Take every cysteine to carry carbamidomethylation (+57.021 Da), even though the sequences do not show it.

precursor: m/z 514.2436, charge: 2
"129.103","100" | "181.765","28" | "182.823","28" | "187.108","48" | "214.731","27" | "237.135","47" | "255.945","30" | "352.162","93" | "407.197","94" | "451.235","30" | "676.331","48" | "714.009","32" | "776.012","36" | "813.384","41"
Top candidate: DVHVDNSNK, 90%
Modified residues: none
Molecular formula: C41H66N14O17
Monoisotopic mass: 1026.4730 Da
Intensity explained: 73%
Cleavages seen: 3 of 8
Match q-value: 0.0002
Peaks accounted for: 129.10 -> y1-H2O, 187.11 -> a2, 237.14 -> int. VH, 352.16 -> b3, 407.20 -> y7^2, 451.24 -> b4, 676.33 -> y6, 813.38 -> y7

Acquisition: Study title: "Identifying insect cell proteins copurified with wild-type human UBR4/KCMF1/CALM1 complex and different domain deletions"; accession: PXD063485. Sampled organism(s): Trichoplusia ni. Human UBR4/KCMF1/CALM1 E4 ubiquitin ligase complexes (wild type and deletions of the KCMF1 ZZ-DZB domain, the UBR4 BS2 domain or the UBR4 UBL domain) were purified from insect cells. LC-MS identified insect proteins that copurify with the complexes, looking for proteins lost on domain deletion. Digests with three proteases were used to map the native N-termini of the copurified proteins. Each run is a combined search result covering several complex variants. Conditions of this sample: strain: High Five cells; material: purified recombinant human UBR4/KCMF1/CALM1 complex with copurified insect proteins; extract: HisTrap affinity and size-exclusion purification. Proteins were cut into peptides with Asp-N. Instrument used: Orbitrap Exploris 480. Fragmentation used: HCD.